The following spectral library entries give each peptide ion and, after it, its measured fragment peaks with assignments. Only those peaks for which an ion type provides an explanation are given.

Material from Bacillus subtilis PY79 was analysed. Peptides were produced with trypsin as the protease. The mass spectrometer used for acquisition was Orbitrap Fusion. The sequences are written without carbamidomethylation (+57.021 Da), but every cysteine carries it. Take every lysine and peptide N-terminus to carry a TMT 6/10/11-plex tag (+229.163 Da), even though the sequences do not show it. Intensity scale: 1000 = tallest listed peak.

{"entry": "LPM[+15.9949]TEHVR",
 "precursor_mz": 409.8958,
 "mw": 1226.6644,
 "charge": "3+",
 "mz": [102.055, 110.071, 158.093, 175.119, 230.171, 274.188, 315.260, 343.255, 368.157, 393.235, 394.221, 440.309, 522.280, 523.346, 540.291, 587.345, 641.339, 724.376],
 "int": [74, 403, 46, 293, 563, 159, 230, 1000, 34, 34, 57, 67, 105, 98, 154, 38, 125, 66],
 "label": ["E immonium", "H immonium", "y1-NH3", "y1", "intact tag", "y2", "a1", "b1", "internal-TEH", "y3-H2O", "y3-NH3", "b2", "y4-H2O", "b3-CH4SO", "y4", "b3", "y5", "y6-CH4SO"]}
ID confidence: very strong

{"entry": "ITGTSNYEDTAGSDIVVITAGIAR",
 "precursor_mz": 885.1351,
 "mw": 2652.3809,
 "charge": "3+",
 "mz": [136.076, 173.093, 175.119, 199.072, 217.083, 229.130, 230.171, 293.114, 315.260, 343.255, 416.263, 444.304, 487.301, 501.325, 574.378, 588.349, 602.373, 671.395, 689.405, 701.433, 775.453, 785.437, 800.501, 803.448, 899.570, 938.517, 966.512, 1012.654, 1078.539, 1095.555, 1127.679, 1210.581, 1214.712, 1271.733, 1293.616, 1311.631, 1342.771, 1364.655],
 "int": [408, 92, 156, 55, 65, 54, 293, 45, 49, 149, 128, 126, 121, 113, 54, 252, 289, 156, 235, 322, 90, 69, 515, 1000, 569, 145, 618, 307, 45, 363, 199, 300, 131, 471, 101, 198, 125, 45],
 "label": ["Y immonium", "internal-TA", "y1", "internal-DT-H2O", "internal-DT", "y2-NH3", "intact tag", "internal-YE", "a1", "b1", "y4", "b2", "y5", "b3", "a4", "y6", "b4", "b5-H2O", "b5", "y7", "a6", "b6-H2O", "y8", "b6", "y9", "a7", "b7", "y10", "b8-NH3", "b8", "y11", "b9", "y12", "y13", "b10-H2O", "b10", "y14", "b11-H2O"]}
ID confidence: very strong

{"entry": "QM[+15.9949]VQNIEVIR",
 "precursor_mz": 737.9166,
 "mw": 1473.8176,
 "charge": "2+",
 "mz": [158.093, 175.119, 230.171, 271.177, 288.204, 330.235, 358.230, 387.273, 441.267, 505.266, 516.316, 540.336, 604.334, 629.399, 668.396, 705.919, 726.419, 732.394, 743.443, 782.439, 846.437, 854.479, 871.503, 895.522, 953.544, 970.571, 1024.565, 1053.607, 1088.564, 1123.634],
 "int": [30, 218, 312, 50, 36, 213, 207, 105, 85, 48, 38, 99, 31, 35, 102, 1000, 36, 36, 47, 287, 75, 26, 102, 93, 29, 134, 264, 363, 41, 88],
 "label": ["y1-NH3", "y1", "intact tag", "y2-NH3", "y2", "a1", "b1", "y3", "b2-CH4SO", "b2", "y4", "b3-CH4SO", "b3", "y5", "b4-CH4SO", "parent-CH4SO^2", "y6-NH3", "b4", "y6", "b5-CH4SO", "b5", "y7-NH3", "y7", "b6-CH4SO", "y8-NH3", "y8", "b7-CH4SO", "y9-CH4SO", "b7", "b8-CH4SO"]}
ID confidence: very strong